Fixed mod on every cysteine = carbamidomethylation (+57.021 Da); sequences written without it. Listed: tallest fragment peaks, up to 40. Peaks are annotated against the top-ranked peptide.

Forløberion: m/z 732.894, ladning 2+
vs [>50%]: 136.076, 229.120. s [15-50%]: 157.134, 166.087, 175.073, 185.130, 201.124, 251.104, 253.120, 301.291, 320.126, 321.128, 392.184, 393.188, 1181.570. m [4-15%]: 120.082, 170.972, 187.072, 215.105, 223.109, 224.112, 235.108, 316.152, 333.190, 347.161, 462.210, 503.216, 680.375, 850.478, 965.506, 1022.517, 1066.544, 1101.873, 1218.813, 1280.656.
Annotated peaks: y3 at 333.190, y6 at 680.375, y8 at 850.478, y9 at 965.506, y10 at 1066.544, y11 at 1181.570, y12 at 1280.656, b2 at 185.130, a2 at 157.134, int. VDT at 316.152, imm F at 120.082
Proposed peptide: AIVDTN[Deamidated]GITVFGTR
Confidence: high, 99%
Monoisotopic mass: 1463.7620 Da; Order taken from the database: A1-I2, G7-I8, T9-F11, G12-R14

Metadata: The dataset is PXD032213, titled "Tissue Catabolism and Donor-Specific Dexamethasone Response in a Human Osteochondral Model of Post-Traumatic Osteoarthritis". Origin (species): Homo sapiens. Sample details: material: explant culture medium; clinical group: normal (Collins grade 0-1); treatment: no treatment; time: pooled medium days 3-21; medium: low-glucose phenol red-free DMEM. For digestion, trypsin was used. Acquisition: HCD on Q Exactive HF-X.